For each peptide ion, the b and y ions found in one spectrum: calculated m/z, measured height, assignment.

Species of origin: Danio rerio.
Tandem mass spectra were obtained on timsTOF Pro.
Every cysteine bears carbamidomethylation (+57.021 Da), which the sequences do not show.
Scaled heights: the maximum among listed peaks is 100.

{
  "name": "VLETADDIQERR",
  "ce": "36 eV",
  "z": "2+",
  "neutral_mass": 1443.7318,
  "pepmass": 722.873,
  "data": [[331.220,81,"y2"],[342.202,75,"b3"],[443.250,74,"b4"],[460.263,53,"y3"],[514.287,18,"b5"],[588.321,40,"y4"],[629.314,43,"b6"],[701.405,46,"y5"],[744.341,13,"b7"],[816.432,68,"y6"],[931.459,15,"y7"],[985.484,51,"b9"],[1002.496,100,"y8"],[1103.544,31,"y9"],[1232.587,31,"y10"]]
}

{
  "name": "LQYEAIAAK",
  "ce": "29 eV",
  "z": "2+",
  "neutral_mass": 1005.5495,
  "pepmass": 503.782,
  "data": [[218.150,13,"y2"],[242.150,26,"b2"],[289.187,100,"y3"],[402.271,63,"y4"],[405.213,12,"b3"],[473.308,89,"y5"],[534.256,10,"b4"],[602.351,86,"y6"],[605.293,19,"b5"],[765.414,96,"y7"],[860.451,6,"b8"],[893.473,29,"y8"]]
}

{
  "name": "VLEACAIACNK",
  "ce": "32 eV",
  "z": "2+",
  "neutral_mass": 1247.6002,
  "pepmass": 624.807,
  "data": [[213.160,21,"b2"],[261.156,41,"y2"],[342.202,69,"b3"],[413.239,44,"b4"],[421.186,61,"y3"],[492.223,100,"y4"],[573.270,49,"b5"],[605.308,69,"y5"],[644.307,28,"b6"],[676.345,80,"y6"],[828.428,20,"b8"],[836.375,47,"y7"],[907.412,39,"y8"],[1036.455,32,"y9"],[1149.539,38,"y10"]]
}

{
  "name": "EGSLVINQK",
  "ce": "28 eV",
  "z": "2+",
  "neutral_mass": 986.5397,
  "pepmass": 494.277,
  "data": [[274.103,35,"b3"],[389.214,100,"y3"],[502.298,84,"y4"],[601.367,67,"y5"],[713.383,43,"b7"],[714.451,51,"y6"],[801.483,10,"y7"],[858.504,28,"y8"]]
}

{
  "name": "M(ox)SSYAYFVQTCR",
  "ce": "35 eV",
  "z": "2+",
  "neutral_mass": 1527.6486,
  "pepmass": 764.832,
  "data": [[235.075,4,"b2"],[322.107,17,"b3"],[335.150,17,"y2"],[436.197,27,"y3"],[485.170,32,"b4"],[556.207,26,"b5"],[564.256,75,"y4"],[663.324,82,"y5"],[719.271,25,"b6"],[810.393,100,"y6"],[866.339,4,"b7"],[965.407,15,"b8"],[973.456,53,"y7"],[1044.493,26,"y8"],[1207.557,9,"y9"],[1294.589,9,"y10"],[1381.620,15,"y11"]]
}

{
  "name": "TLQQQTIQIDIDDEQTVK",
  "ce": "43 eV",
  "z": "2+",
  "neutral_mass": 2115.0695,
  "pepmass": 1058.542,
  "data": [[215.139,34,"b2"],[246.181,48,"y2"],[343.198,100,"b3"],[347.229,30,"y3"],[471.256,60,"b4"],[475.287,7,"y4"],[599.315,65,"b5"],[604.330,30,"y5"],[700.362,88,"b6"],[719.357,22,"y6"],[813.446,50,"b7"],[834.384,42,"y7"],[941.505,35,"b8"],[947.468,27,"y8"],[1054.589,28,"b9"],[1062.495,18,"y9"],[1169.616,7,"b10"],[1175.579,38,"y10"],[1303.638,19,"y11"],[1416.722,28,"y12"]]
}

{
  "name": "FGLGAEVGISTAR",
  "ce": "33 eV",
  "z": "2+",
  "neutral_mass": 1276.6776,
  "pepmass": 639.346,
  "data": [[318.181,3,"b3"],[347.204,15,"y3"],[375.203,21,"b4"],[434.236,48,"y4"],[446.240,31,"b5"],[547.320,33,"y5"],[575.282,9,"b6"],[604.341,100,"y6"],[674.351,9,"b7"],[703.410,44,"y7"],[731.372,11,"b8"],[832.452,32,"y8"],[844.456,15,"b9"],[903.489,28,"y9"],[960.511,60,"y10"],[1073.595,17,"y11"],[1130.616,7,"y12"]]
}

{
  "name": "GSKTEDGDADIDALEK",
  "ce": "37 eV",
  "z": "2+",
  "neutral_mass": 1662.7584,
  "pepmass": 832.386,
  "data": [[273.156,100,"b3"],[276.155,62,"y2"],[374.203,70,"b4"],[389.239,72,"y3"],[460.277,41,"y4"],[503.246,90,"b5"],[575.304,46,"y5"],[618.273,42,"b6"],[675.294,65,"b7"],[688.388,89,"y6"],[790.321,83,"b8"],[803.415,15,"y7"],[861.358,27,"b9"],[874.452,31,"y8"],[976.385,15,"b10"],[989.479,42,"y9"],[1046.500,30,"y10"],[1089.469,41,"b11"],[1161.527,79,"y11"],[1204.496,28,"b12"],[1275.534,34,"b13"],[1290.570,27,"y12"],[1391.617,39,"y13"]]
}

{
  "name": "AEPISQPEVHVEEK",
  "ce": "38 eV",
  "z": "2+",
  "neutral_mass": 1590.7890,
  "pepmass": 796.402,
  "data": [[201.087,70,"b2"],[276.155,27,"y2"],[298.140,90,"b3"],[405.198,48,"y3"],[411.224,57,"b4"],[498.256,71,"b5"],[504.266,54,"y4"],[626.314,71,"b6"],[641.325,28,"y5"],[723.367,34,"b7"],[740.394,100,"y6"],[951.478,11,"b9"],[966.489,60,"y8"],[1088.537,43,"b10"],[1094.548,13,"y9"],[1181.580,38,"y10"],[1391.717,24,"y12"],[1445.691,34,"b13"]]
}

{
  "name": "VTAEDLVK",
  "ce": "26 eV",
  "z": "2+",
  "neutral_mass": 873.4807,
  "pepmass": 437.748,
  "data": [[246.181,16,"y2"],[359.265,26,"y3"],[401.203,34,"b4"],[474.292,34,"y4"],[516.230,15,"b5"],[603.335,39,"y5"],[629.314,30,"b6"],[674.372,38,"y6"],[775.420,100,"y7"]]
}